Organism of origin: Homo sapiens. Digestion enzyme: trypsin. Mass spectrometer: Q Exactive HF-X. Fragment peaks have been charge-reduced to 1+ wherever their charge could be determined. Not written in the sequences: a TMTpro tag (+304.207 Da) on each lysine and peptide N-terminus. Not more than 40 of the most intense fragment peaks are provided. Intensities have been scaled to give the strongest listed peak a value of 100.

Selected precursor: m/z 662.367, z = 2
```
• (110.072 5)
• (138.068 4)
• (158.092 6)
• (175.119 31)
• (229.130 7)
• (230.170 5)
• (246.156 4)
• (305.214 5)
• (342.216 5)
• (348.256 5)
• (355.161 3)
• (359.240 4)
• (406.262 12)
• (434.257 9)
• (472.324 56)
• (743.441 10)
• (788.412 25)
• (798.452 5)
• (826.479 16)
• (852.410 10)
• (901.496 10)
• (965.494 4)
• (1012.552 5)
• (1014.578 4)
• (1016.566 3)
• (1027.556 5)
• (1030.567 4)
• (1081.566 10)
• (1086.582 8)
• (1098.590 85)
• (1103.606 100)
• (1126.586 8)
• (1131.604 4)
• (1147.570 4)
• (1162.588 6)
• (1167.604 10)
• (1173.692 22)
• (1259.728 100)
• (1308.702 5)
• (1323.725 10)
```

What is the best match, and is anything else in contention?
EM(ox)GVDIIAR
P(correct): 99%

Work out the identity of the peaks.
472.324 (y4), 175.119 (y1), 788.412 (b5-CH4SO), 826.479 (y8-CH4SO), 406.262 (a1), 1323.725 (parent), 743.441 (y7), 901.496 (b6-CH4SO), 852.410 (b5), 434.257 (b1), 229.130 (y2-NH3), 158.092 (y1-NH3), 342.216 (y3-NH3), 305.214 (tag ion), 246.156 (y2), 359.240 (y3), 965.494 (b6), 1014.578 (b7-CH4SO), 1131.604 (b8-H2O)

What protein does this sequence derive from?
Caveolae-associated protein 4 (CAVIN4, Q5BKX8), residues 291 to 299.

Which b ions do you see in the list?
b1, b5 and b6.